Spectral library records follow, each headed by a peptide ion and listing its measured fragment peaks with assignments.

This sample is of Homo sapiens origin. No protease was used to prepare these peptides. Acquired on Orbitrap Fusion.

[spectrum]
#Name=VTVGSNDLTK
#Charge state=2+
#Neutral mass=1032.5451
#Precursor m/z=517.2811
idx	Mass	int	Ion
1	129.102	74	y1-H2O
2	130.087	68	y1-NH3
3	138.092	27
4	147.113	40	y1
5	155.118	31
6	157.097	37	internal VG
7	173.129	440	a2
8	173.440	28
9	175.108	53
10	183.113	157	b2-H2O
11	201.124	163	b2
12	230.078	27	internal ND
13	244.166	54
14	248.161	68	y2
15	255.206	164
16	282.182	25	b3-H2O
17	317.112	44	internal SND
18	341.219	290
19	356.121	22
20	361.245	90	y3
21	374.131	130	internal GSND
22	442.195	34
23	459.220	46
24	470.189	29
25	473.200	48
26	476.272	65	y4
27	487.215	72
28	541.266	32	b6-NH3
29	570.253	49
30	588.264	27
31	590.318	58	y5
32	669.323	37
33	677.350	150	y6
34	716.355	125	y7-H2O
35	734.369	999	y7
36	758.421	73
37	815.432	59	y8-H2O
38	831.375	40
39	833.438	684	y8
40	934.485	250	y9
Assignment confidence: very strong